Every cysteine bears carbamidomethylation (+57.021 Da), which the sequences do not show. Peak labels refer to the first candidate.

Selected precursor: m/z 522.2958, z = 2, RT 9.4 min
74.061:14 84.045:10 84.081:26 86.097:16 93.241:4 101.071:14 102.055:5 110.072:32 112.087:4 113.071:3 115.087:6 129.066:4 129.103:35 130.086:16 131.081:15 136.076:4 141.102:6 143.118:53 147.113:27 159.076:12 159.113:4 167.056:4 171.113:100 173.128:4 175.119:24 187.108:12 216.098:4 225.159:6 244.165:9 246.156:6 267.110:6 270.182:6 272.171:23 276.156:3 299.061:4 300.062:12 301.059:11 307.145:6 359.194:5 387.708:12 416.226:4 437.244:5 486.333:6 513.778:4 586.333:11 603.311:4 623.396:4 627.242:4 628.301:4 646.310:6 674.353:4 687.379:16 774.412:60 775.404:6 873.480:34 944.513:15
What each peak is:
147.113,y(1)
359.194,y(3)
586.333,y(5)
687.379,y(6)
774.412,y(7)
387.708,y(7)^2+
873.480,y(8)
437.244,y(8)^2+
944.513,y(9)
171.113,b(2)
270.182,b(3)
129.103,y(1)-H2O
130.086,y(1)-NH3
143.118,a(2)
513.778,parent-NH3^2+
159.113,int VS-CO
187.108,int VS
416.226,int STAR
74.061,Imm-T
84.081,Imm-K-NH3
112.087,Imm-R-NH3
Likeliest peptide: VAVSTARPDK (confident, 99%)
Calculated monoisotopic mass: 1042.5771 Da; Bonds covered: 7 of 9; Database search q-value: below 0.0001; Protein match: Phosphoserine aminotransferase (serC, Q1D2L9); Position in protein: 117-126; Organism: Myxococcus xanthus; Residues whose order the peaks leave open: A6-R7, P8-D9

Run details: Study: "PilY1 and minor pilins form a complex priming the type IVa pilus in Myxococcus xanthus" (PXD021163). Taxon: Myxococcus xanthus DK 1622. The sample: strain: DK1622 derivative. Proteolysis: trypsin. The peptides were measured on Q Exactive.